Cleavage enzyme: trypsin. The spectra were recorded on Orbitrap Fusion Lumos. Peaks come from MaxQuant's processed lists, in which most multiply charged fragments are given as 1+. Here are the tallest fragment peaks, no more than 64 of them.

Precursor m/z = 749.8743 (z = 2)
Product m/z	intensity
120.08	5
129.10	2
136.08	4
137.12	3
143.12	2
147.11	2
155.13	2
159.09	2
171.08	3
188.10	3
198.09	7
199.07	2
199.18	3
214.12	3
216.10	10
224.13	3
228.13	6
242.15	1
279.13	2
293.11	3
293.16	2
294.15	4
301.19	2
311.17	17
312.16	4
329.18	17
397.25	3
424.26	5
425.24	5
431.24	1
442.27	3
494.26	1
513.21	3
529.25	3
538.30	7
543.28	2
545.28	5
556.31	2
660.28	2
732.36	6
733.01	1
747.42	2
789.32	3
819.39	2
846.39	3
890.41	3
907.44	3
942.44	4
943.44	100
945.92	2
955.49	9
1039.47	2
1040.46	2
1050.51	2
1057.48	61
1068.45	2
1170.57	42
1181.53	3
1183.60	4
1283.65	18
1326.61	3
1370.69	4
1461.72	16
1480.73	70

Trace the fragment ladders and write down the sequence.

Neutral mass 1497.734 Da (precursor m/z 749.8743, 2+).

y ions: C-terminus first, starting mass water plus a proton (19.018):
y1 155.13: +136.11 = K(+8.01)
y3 431.24: +276.11 = maybe E + F; order not shown
y4 545.28: +114.04 = N
y6 846.39: +301.11 = maybe D + W; order not shown
y7 943.44: +97.05 = P
y8 1057.48: +114.04 = N
y9 1170.57: +113.09 = L/I
y10 1283.65: +113.08 = L/I
y11 1370.69: +87.04 = S
From: last y ion; to: whole peptide (MH+); difference: 128.05 = Q

The b series goes from the N-terminus, and its starting value is a proton (1.007):
b2 216.10: +215.09 = maybe N + T, or Q + S; order not shown
b3 329.18: +113.08 = L/I
b4 442.27: +113.09 = L/I
b5 556.31: +114.04 = N

Combined: QSLLNP<gap 301.11>N<gap 276.11>K[+8.0142]. These steps give only the mass of each gap. Any L could be I.

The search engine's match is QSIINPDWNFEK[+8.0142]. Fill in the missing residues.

- DW: calculated 301.106, observed 301.11
- FE: calculated 276.111, observed 276.11
Total: 1497.734 Da calculated, 1497.734 Da from the precursor.

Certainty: almost certain
Assigned peaks: y7 at 943.44 | y8 at 1057.48 | y9 at 1170.57 | y10 at 1283.65 | b3 at 329.18 | b3-H2O at 311.17 | b2 at 216.10 | b2-H2O at 198.09 | b5-H2O at 538.30 | int IN at 228.13 | y4 at 545.28 | imm F at 120.08 | b4-NH3 at 425.24 | b4-H2O at 424.26 | y11 at 1370.69 | b3-NH3 at 312.16 | y6 at 846.39 | b11-H2O at 1326.61 | a2 at 188.10 | b4 at 442.27 | int PDWNFE at 789.32 | y8++ at 529.25 | y1-H2O at 137.12 | int NPDW at 513.21 | int PDWNF at 660.28 | y1 at 155.13 | imm W at 159.09 | y8-NH3 at 1040.46 | y8-H2O at 1039.47 | a3 at 301.19 | b5 at 556.31 | b2-NH3 at 199.07 | b9-H2O at 1050.51 | y3 at 431.24